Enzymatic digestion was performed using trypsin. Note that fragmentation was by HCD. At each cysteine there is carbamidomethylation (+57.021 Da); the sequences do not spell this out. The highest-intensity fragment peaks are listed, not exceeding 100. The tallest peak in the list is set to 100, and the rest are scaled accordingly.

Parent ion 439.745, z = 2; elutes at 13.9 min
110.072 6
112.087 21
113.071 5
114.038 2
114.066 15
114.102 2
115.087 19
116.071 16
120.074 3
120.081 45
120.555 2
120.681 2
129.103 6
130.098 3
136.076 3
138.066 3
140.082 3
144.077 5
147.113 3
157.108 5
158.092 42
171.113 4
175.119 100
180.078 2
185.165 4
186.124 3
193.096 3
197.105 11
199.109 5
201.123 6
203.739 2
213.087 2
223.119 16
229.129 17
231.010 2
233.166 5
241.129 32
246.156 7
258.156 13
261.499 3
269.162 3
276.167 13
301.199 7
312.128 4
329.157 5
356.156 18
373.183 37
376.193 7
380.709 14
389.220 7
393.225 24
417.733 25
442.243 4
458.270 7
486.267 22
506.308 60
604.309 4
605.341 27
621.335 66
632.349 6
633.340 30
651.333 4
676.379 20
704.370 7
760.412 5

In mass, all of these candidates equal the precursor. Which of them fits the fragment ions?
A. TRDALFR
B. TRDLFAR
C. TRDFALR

Pick B, TRDLFAR.

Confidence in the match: high
Identified fragments:
112.087,Imm-R-NH3
120.081,Imm-F
157.108,y1-H2O
158.092,y1-NH3
175.119,y1
229.129,y2-NH3
241.129,b2-NH3
246.156,y2
258.156,b2
356.156,b3-NH3
373.183,b3
380.709,y6-NH3++
389.220,y6++
393.225,y3
458.270,a4
486.267,b4
506.308,y4
604.309,y5-NH3
605.341,a5
621.335,y5
633.340,b5
676.379,a6
704.370,b6
760.412,y6-NH3